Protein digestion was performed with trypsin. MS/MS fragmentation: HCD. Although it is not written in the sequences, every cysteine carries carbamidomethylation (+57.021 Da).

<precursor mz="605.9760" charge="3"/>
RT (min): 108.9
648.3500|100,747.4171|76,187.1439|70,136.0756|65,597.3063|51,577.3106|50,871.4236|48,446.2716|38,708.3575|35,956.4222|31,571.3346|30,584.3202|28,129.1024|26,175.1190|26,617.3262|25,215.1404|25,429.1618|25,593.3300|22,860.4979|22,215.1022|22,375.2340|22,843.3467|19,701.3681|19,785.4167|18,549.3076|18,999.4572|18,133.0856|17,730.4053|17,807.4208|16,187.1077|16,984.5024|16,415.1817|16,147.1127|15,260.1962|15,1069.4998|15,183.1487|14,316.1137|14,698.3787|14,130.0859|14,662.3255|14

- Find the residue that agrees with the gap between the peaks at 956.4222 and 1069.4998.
  Observed difference: 113.0776. Matching residue: leucine or isoleucine (L/I). Residue mass: 113.0841.

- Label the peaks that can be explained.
  648.3500 -> y6 | 747.4171 -> y7 | 577.3106 -> y5 | 446.2716 -> y4 | 956.4222 -> b9 | 175.1190 -> y1 | 429.1618 -> internal PSED | 860.4979 -> y8 | 215.1022 -> b2 | 375.2340 -> y3 | 701.3681 -> y13^2+ | 187.1077 -> a2 | 415.1817 -> b4 | 1069.4998 -> b10 | 316.1137 -> internal DEA

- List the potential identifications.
  * VDEAPSEDLLVAMALSR, 99%

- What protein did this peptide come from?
  Structure-specific endonuclease subunit SLX4 (SLX4, Q8IY92), residues 413 to 429.

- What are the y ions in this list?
  y1, y3, y4, y5, y6, y7, y8 and y13.

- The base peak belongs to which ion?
  For m/z 648.3500, the assignment is y6: the last 6 residues (AMALSR), charge 1+.

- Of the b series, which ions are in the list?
  b2, b4, b9 and b10.